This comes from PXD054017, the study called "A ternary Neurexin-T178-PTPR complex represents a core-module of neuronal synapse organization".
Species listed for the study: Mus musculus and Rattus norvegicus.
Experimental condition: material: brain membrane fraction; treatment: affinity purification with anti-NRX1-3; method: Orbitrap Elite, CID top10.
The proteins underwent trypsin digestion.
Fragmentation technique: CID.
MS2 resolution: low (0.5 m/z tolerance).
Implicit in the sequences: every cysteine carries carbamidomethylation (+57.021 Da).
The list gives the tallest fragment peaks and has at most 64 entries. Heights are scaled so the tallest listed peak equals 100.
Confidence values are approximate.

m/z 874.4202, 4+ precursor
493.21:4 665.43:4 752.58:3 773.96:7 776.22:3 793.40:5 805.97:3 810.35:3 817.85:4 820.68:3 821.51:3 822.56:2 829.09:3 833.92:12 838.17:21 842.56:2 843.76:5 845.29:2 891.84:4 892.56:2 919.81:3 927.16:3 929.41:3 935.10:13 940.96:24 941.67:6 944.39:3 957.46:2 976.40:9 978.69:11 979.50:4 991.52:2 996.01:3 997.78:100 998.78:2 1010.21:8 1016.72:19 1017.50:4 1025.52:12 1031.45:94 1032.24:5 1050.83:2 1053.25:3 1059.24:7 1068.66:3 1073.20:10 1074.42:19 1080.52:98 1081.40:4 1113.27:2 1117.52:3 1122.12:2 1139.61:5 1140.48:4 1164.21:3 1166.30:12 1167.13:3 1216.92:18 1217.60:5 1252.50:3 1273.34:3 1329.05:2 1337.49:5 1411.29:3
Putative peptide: AGQFTGLM(ox)QLTWLYLDHNHICSVQGDAFQK
ID confidence: 99%
Elemental formula: C156H232N42O46S2 | Error: -0.9 ppm | Explained intensity: 72% | Cleavages seen: 17 of 29
Interpreted peaks: 493.21 = y4, 665.43 = y6, 793.40 = y7, 892.56 = y8, 1139.61 = y10, 1252.50 = y11, 935.10 = y16^2+, 1016.72 = y17^2+, 1073.20 = y18^2+, 1166.30 = y19^2+, 1216.92 = y20^2+, 1273.34 = y21^2+, 940.96 = y23^3+, 978.69 = y24^3+, 997.78 = y25^3+, 1031.45 = y26^3+, 1080.52 = y27^3+, 1122.12 = b19^2+, 1025.52 = b27^3+ or y26-H2O^3+, 1074.42 = b28^3+ or y27-H2O^3+, 1140.48 = y10 isotope